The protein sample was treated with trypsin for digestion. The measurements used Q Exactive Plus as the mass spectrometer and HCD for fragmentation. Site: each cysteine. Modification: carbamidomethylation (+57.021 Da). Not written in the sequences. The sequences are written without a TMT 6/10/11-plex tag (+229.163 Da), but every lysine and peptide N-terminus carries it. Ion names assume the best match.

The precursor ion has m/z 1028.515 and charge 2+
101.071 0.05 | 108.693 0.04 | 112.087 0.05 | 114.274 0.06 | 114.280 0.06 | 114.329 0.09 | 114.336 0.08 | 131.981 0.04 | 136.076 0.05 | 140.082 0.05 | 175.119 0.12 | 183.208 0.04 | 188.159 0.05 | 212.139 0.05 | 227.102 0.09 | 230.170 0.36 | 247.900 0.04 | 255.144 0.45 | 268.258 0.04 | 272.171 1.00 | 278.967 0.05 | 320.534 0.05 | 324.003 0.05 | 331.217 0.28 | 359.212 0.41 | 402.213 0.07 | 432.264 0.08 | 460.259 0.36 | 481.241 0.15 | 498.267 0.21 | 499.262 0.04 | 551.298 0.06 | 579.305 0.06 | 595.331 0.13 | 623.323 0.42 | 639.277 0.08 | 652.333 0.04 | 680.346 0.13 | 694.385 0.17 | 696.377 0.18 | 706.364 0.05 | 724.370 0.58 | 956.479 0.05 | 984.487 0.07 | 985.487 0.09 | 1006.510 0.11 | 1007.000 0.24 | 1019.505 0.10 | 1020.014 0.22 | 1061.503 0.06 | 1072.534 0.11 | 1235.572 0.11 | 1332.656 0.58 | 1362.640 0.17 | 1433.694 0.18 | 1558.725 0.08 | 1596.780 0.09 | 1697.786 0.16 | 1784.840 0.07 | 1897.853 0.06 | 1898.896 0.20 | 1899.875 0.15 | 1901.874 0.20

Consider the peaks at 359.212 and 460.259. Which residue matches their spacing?
For a gap of 101.047, the match is threonine (T), with residue mass 101.048.

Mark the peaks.
175.12 [y1 +R]; 272.17 [y2 +P]; 498.27 [y4 +PE]; 694.39 [y6 +PV]; 1072.53 [y9 +SYQ]; 1332.66 [y11 +PY]; 1433.69 [y12 +T]; 1596.78 [y13 +Y]; 359.21 [b1 +E]; 460.26 [b2 +T]; 623.32 [b3 +Y]; 724.37 [b4 +T]; 984.49 [b6 +PY]; 1362.64 [b9 +SYQ]; 1784.84 [b13]; 255.14 [y2-NH3]; 481.24 [y4-NH3]; 706.36 [b4-H2O]; 331.22 [a1]; 432.26 [a2]; 595.33 [a3]; 696.38 [a4]; 1019.51 [prec-H2O++]; 227.10 [int. PE]; 639.28 [int. PYSYQ]; 101.07 [imm Q]; 112.09 [imm R-NH3]; 136.08 [imm Y]; 230.17 [cleaved tag]; 985.49 [b6 iso1]; 1020.01 [prec-H2O++ iso1]

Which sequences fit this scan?
ETYTPYSYQPVPEPR 0.99

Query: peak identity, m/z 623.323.
The peak at m/z 623.323 is the ion b3, which here means the first 3 residues (ETY), charge 1+.